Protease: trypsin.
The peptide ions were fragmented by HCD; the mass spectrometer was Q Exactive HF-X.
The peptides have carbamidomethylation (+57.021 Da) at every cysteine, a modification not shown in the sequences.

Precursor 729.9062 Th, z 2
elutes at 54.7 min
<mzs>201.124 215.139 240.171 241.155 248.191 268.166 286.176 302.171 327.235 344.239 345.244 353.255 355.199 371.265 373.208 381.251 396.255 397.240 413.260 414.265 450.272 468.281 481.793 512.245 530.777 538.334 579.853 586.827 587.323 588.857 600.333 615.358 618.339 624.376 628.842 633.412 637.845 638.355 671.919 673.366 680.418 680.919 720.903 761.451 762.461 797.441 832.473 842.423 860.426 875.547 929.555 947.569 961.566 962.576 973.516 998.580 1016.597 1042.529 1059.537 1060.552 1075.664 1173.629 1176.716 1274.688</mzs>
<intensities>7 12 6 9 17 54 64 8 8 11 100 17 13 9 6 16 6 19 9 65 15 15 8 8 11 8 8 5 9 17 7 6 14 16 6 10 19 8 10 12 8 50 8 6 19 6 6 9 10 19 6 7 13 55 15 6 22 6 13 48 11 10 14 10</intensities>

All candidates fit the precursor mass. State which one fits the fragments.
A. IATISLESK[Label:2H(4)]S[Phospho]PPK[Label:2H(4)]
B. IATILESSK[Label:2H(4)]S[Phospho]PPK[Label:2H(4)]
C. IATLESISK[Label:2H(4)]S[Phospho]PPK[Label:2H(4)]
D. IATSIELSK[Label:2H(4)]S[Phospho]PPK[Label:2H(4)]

IATISLESK[Label:2H(4)]S[Phospho]PPK[Label:2H(4)], candidate A. The counts of b and y ions that match are 14 for A, 12 for B, 12 for C and 12 for D.

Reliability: very likely
Assignments:
345.244	y3
414.265	y4-98
286.176	b3
962.576	y9-98
268.166	b3-18
680.919	parent-98^2+
1060.552	y9
1016.597	b10-98
762.461	y7-98
875.547	y8-98
637.845	y11^2+
588.857	y11-98^2+
248.191	y2
624.376	y12-98^2+
381.251	b4-18
468.281	b5-18
973.516	y8
1176.716	y11-98
673.366	y12^2+
215.139	internal TI
1075.664	y10-98
530.777	y9^2+
633.412	y6-98
1274.688	y11
1173.629	y10
860.426	y7
842.423	y7-18
587.323	y10^2+
481.793	y9-98^2+
512.245	y4
327.235	y3-18
538.334	y10-98^2+
302.171	internal TIS
720.903	parent-18^2+
947.569	b9
201.124	internal IS
628.842	y11-18^2+
1042.529	y9-18
373.208	internal ATIS
929.555	b9-18
797.441	b8-18